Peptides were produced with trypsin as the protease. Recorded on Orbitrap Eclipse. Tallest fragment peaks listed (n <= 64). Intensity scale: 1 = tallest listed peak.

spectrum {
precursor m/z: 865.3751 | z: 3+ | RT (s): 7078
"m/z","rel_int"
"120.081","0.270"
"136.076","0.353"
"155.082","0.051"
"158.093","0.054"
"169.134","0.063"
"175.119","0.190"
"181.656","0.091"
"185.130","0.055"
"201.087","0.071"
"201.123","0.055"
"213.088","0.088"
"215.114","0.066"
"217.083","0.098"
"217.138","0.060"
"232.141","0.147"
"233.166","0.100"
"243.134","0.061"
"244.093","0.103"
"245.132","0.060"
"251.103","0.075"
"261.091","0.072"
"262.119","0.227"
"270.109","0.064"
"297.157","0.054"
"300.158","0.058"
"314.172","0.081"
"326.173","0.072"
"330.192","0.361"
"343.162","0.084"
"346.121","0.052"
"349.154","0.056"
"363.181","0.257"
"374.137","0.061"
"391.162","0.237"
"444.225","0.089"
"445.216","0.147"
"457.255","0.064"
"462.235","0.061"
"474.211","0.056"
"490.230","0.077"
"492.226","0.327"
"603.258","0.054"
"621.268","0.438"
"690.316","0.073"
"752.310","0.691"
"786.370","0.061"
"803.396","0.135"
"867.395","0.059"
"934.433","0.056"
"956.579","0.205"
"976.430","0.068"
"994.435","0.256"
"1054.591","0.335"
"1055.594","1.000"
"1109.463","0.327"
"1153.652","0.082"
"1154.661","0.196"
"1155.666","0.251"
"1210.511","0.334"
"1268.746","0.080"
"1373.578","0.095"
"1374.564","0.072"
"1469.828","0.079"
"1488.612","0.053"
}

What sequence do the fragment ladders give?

The 3+ precursor at m/z 865.3751 corresponds to a neutral mass of 2593.103 Da.

Reading from the C-terminal end, the y series starts at water plus a proton (19.018):
y1 175.119: +156.101 = R
y2 232.141: +57.022 = G
y3 363.181: +131.040 = M
y4 492.226: +129.045 = E
y5 621.268: +129.042 = E
y6 752.310: +131.042 = M
y8 994.435: +242.125 = a gap (could be E + L/I, or K + N, in either order)
y9 1109.463: +115.028 = D
y10 1210.511: +101.048 = T
y11 1373.578: +163.067 = Y
y12 1488.612: +115.034 = D
Final y -> MH+: 1105.50 = a stretch that the mass alone does not identify

Stepping through the b ions from the N-terminus, beginning from a proton (1.007):
b2 262.119: +261.112 = a gap (could be F + N, in either order)
b3 391.162: +129.043 = E
b4 490.230: +99.068 = V
b6 690.316: +200.086 = a gap (could be A + E, in either order)
b7 803.396: +113.080 = L/I
b8 934.433: +131.037 = M

Across the two ladders, b 934.433 to the complement of y 1488.612: 172.07 = a gap (could be A + T, in either order)

Partial sequence: {261.112}EV{200.086}LM{172.07}DYTD{242.125}MEEMGR. L is written for L/I.

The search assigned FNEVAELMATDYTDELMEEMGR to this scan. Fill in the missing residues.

- FN: calculated 261.111, observed 261.112
- AE: calculated 200.080, observed 200.086
- AT: calculated 172.085, observed 172.07
- EL: calculated 242.127, observed 242.125
Peptide mass: 2593.102 Da (calculated).

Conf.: 0.99
Peak annotations: 120.081: imm F, 136.076: imm Y, 158.093: y(1)-NH3, 175.119: y(1), 201.087: int. AE, 215.114: y(2)-NH3, 217.083: int. TD, 217.138: int. LM-CO, 232.141: y(2), 243.134: int. EL, 244.093: int. NE, 245.132: int. LM, 261.091: int. ME, 262.119: b(2), 300.158: int. EVA, 314.172: int. AEL, 343.162: int. NEV, 363.181: y(3), 374.137: b(3)-NH3, 391.162: b(3), 445.216: int. AELM, 462.235: a(4), 474.211: y(4)-H2O, 490.230: b(4), 492.226: y(4), 603.258: y(5)-H2O, 621.268: y(5), 690.316: b(6), 752.310: y(6), 786.370: b(7)-NH3, 803.396: b(7), 934.433: b(8), 976.430: y(8)-H2O, 994.435: y(8), 1109.463: y(9), 1210.511: y(10), 1373.578: y(11), 1488.612: y(12)